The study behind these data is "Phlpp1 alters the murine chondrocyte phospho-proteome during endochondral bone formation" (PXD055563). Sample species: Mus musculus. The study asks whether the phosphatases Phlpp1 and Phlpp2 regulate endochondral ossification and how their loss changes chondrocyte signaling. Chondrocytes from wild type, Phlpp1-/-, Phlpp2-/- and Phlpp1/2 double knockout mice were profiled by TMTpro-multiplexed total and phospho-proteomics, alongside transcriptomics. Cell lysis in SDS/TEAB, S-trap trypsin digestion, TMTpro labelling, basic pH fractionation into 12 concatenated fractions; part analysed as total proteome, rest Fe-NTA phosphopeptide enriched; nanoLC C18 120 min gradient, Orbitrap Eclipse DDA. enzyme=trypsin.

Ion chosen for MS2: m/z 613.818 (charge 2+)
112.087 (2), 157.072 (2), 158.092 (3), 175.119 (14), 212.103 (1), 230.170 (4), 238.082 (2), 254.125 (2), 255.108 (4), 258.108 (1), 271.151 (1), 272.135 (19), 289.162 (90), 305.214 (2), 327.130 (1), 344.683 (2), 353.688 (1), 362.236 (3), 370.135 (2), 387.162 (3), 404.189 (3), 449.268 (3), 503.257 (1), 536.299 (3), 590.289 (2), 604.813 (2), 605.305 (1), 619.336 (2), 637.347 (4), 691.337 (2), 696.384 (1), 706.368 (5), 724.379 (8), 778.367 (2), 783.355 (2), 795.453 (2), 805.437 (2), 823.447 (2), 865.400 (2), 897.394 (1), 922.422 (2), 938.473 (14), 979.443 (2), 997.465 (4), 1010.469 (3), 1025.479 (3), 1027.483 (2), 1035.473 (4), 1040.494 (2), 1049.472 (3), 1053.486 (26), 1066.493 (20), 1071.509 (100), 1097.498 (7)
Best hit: [TMTpro]-GSSTSVDNR
Confidence: 0.99
Modified residues: a TMTpro tag on the N-terminus
Chemical formula: C42[13C]7H84N14[15N]2O20
Calculated mass: 1225.6223 Da
Explained intensity: 49%
Bonds covered: 8 of 8
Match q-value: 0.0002
Source protein: Ubiquitin carboxyl-terminal hydrolase 47 (Usp47, Q8BY87)
Residues: 917-925
Fragment matches: 175.119 [y1], 289.162 [y2], 404.189 [y3], 503.257 [y4], 590.289 [y5], 691.337 [y6], 778.367 [y7], 865.400 [y8], 362.236 [b1], 449.268 [b2], 536.299 [b3], 637.347 [b4], 724.379 [b5], 823.447 [b6], 938.473 [b7], 158.092 [y1-17], 271.151 [y2-18], 272.135 [y2-17], 387.162 [y3-17], 619.336 [b4-18], 706.368 [b5-18], 805.437 [b6-18], 696.384 [a5], 795.453 [a6], 604.813 [precursor-18^2], 605.305 [precursor-17^2], 112.087 [immonium R-17], 305.214 [intact tag]